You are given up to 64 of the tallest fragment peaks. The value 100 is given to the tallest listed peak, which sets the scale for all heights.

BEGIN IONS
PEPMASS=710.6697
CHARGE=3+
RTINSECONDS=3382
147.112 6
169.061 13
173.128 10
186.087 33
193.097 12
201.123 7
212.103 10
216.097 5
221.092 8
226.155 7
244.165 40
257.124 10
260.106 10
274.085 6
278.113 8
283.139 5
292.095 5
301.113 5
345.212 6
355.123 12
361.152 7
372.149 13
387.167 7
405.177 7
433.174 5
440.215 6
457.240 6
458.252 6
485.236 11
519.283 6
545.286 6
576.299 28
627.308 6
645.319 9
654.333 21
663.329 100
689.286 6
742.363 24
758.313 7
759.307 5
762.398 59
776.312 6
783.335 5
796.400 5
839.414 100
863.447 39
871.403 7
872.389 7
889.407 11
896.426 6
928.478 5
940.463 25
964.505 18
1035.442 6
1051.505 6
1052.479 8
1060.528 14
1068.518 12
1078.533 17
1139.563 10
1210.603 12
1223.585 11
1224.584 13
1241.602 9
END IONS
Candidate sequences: {"ANADLGM[Oxidation]SLYNTTVSGSSTPK": "99%"}
Modified residues: oxidation on M7 | Chemical formula: C88H144N24O35S | Calculated monoisotopic mass: 2128.9947 Da | Mass error: -3.5 ppm | Intensity explained: 66% | Backbone bonds with an ion: 17 of 20 | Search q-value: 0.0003 | Taxon: Segatella baroniae
Identified fragments: 147.11 y1, 169.06 b2-17, 173.13 internal SL-28, 186.09 b2, 201.12 internal SL, 216.10 internal NT, 226.16 y2-18, 244.17 y2, 257.12 b3, 274.09 internal GM[Oxidation]S-18, 278.11 internal YN, 292.10 internal GM[Oxidation]S, 301.11 internal NAD, 345.21 y3, 355.12 b4-17, 372.15 b4, 405.18 internal LGM[Oxidation]S, 433.17 internal DLGM[Oxidation], 457.24 a5, 485.24 b5, 519.28 y5, 576.30 y6, 645.32 y7-18, 663.33 y7, 689.29 b7, 758.31 b8-18, 759.31 b8-17, 762.40 y8, 776.31 b8, 863.45 y9, 871.40 b9-18, 872.39 b9-17, 889.41 b9, 964.51 y10, 1035.44 b10-17, 1052.48 b10, 1060.53 y11-18, 1078.53 y11, 1223.59 y12-18, 1224.58 y12-17, 1241.60 y12

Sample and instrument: Derived from Segatella baroniae B14. Protein extraction, SDS-PAGE, in-gel tryptic digest, STAGE tips; nano-LC (C18, 110 min gradient) on Q Exactive HF-X, label-free quantification with MaxQuant. Experimental condition: strain: B14; material: cells; medium: M2-B. Cleavage enzyme: trypsin. How were the ions fragmented? By HCD.